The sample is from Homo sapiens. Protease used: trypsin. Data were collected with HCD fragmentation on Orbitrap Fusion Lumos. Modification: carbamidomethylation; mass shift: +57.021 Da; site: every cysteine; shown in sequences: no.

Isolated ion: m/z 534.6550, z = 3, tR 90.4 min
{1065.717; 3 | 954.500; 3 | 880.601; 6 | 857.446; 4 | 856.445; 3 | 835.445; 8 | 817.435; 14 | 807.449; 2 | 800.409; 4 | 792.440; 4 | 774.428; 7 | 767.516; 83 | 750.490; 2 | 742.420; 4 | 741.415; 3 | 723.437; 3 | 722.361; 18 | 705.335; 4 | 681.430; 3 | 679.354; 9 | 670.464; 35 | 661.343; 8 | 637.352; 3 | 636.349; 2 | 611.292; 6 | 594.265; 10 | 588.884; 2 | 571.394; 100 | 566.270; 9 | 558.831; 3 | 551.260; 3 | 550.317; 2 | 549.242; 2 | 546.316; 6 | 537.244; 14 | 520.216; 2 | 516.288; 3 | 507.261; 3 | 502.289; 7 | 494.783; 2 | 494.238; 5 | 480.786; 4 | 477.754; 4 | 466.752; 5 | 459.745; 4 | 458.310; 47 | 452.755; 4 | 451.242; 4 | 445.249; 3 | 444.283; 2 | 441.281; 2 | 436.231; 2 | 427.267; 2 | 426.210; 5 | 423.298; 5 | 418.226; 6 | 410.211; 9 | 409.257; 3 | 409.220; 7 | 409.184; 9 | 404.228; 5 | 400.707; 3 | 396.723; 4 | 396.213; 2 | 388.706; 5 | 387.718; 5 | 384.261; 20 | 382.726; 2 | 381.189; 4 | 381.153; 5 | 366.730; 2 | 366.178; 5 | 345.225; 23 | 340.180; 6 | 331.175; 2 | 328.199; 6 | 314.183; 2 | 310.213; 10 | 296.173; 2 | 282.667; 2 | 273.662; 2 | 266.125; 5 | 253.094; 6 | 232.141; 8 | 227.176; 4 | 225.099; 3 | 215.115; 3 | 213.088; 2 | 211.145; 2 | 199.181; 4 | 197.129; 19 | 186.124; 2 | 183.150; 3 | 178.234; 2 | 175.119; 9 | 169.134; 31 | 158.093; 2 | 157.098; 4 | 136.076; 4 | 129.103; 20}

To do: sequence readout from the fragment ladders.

Precursor m/z 534.6550, charge 3+, neutral mass 1600.943 Da.

y series, read from the C-terminus, beginning at water plus a proton (19.018):
y1 175.119: +156.101 = R
y2 232.141: +57.022 = G
y3 345.225: +113.084 = L/I
y4 458.310: +113.085 = L/I
y5 571.394: +113.084 = L/I
y6 670.464: +99.070 = V
y7 767.516: +97.052 = P
y8 880.601: +113.085 = L/I
y10 1065.717: +185.116 = a gap (could be G + K, in either order)
Delta (MH+ - last y): 536.23 = a gap of unknown composition

b series, read from the N-terminus, beginning at a proton (1.007):
b? 157.098: +156.091 = a gap (could be R, or G + V, in either order)
b? 409.184: +252.086 = a gap (could be D + H, in either order)
b? 537.244: +128.060 = Q
b? 594.265: +57.021 = G
b? 722.361: +128.096 = K
b? 835.445: +113.084 = L/I

Sequence with mass gaps: [156.091 Da][252.086 Da]QGKLPVLLLGR. Each L may be isoleucine.

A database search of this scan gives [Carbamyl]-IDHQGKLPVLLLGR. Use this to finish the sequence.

[Carbamyl]-I weighs 156.090, for the gap of 156.091.
DH weighs 252.086, for the gap of 252.086.
Peptide mass: 1600.941 Da (calculated).

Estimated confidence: 90%
Identified fragments:
y5+	571.394
y7+	767.516
y4+	458.310
y6+	670.464
int(PV-CO)	169.134
y3+	345.225
y7++	384.261
a1+	129.103
int(PV)	197.129
b6+	722.361
b4+	537.244
b7-H2O+	817.435
int(LPV)	310.213
b5+	594.265
b3+	409.184
y1+	175.119
a5+	566.270
y2+	232.141
b7+	835.445
b7-H2O++	409.220
b7++	418.226
y8+	880.601
int(DH)	253.094
y3-NH3+	328.199
int(DHQ)	381.153
int(LPVL)	423.298
b8++	466.752
int(HQ)	266.125
a3+	381.189
int(LL)	227.176
b1+	157.098
int(HQGK)	451.242
int(LL-CO)	199.181
b6-NH3+	705.335
y2-NH3+	215.115
b9++	516.288
y10+	1065.717
int(DH-CO)	225.099
y13++	723.437
int(LP-CO)	183.150
int(QGK)	314.183
int(LP)	211.145
y1-NH3+	158.093
int(QGKL)	427.267
b4-NH3+	520.216
y4-NH3+	441.281
y7-NH3+	750.490
y12+++	444.283
y11-NH3++	588.884
a7+	807.449
int(GK)	186.124